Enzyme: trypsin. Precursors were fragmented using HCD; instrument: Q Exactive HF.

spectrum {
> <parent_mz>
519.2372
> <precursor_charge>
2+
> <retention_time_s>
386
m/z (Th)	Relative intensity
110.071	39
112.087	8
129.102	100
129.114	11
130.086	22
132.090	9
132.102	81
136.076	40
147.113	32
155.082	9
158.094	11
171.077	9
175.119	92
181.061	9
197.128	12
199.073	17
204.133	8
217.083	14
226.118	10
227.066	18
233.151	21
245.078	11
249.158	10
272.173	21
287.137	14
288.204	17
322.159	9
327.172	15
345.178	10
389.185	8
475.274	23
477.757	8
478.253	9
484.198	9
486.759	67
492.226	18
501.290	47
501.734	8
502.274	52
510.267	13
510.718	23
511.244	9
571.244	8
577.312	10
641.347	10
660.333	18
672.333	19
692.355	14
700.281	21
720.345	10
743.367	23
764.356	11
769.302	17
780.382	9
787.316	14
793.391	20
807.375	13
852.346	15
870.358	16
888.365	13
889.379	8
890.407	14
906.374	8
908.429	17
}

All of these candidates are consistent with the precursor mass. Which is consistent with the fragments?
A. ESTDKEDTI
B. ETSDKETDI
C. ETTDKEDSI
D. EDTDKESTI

D, EDTDKESTI. Match counts for b and y ions: 6 for A, 5 for B, 4 for C and 8 for D.

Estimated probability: 99%
Assigned peaks:
y1	132.102
precursor-NH3++	510.718
y2	233.151
b6-H2O	700.281
y7	793.391
b2-H2O	227.066
y8	908.429
y8-H2O	890.407
y6	692.355
a2	217.083
b7-H2O	787.316
b8-H2O	888.365
b2	245.078
int(TDK)	345.178
y5	577.312
b8	906.374
b5-H2O	571.244